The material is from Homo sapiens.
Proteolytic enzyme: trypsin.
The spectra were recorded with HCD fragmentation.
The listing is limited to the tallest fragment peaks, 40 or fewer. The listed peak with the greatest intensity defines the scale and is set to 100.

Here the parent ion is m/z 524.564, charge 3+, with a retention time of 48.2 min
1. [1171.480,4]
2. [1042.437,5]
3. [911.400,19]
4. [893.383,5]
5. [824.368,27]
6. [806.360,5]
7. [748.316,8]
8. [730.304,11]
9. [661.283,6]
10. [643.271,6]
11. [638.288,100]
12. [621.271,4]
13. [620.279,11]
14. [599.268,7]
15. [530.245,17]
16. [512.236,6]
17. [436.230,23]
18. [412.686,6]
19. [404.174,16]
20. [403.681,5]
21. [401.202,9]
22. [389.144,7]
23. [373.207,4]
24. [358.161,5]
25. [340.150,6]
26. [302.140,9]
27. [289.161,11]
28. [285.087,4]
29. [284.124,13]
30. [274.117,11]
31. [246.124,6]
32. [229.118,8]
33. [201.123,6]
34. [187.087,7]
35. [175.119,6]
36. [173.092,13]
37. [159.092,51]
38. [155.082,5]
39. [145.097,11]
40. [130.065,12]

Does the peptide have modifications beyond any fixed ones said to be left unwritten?
No, nothing to report.

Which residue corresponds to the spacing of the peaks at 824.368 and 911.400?
The step is 87.032; serine (S) has residue mass 87.032 and matches it.

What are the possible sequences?
ATEVEMSWDSFNR (very high)

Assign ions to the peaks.
- y1, 175.119
- y2, 289.161
- y3, 436.230
- y5, 638.288
- y6, 824.368
- y6^2, 412.686
- y7, 911.400
- y8, 1042.437
- y9, 1171.480
- b2, 173.092
- b4, 401.202
- b5, 530.245
- b6, 661.283
- b7, 748.316
- y5-18, 620.279
- y6-18, 806.360
- y6-18^2, 403.681
- y6-17^2, 404.174
- y7-18, 893.383
- b2-18, 155.082
- b3-18, 284.124
- b5-18, 512.236
- b6-18, 643.271
- b7-18, 730.304
- a2, 145.097
- a4, 373.207
- internal-EV-28, 201.123
- internal-EV, 229.118
- internal-SW-28, 246.124
- internal-SW, 274.117
- internal-EVE-18, 340.150
- internal-EVE, 358.161
- internal-SWD, 389.144
- imm(W), 159.092

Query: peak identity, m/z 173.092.
The peak at m/z 173.092 is b2: the first 2 residues (AT), charge 1+.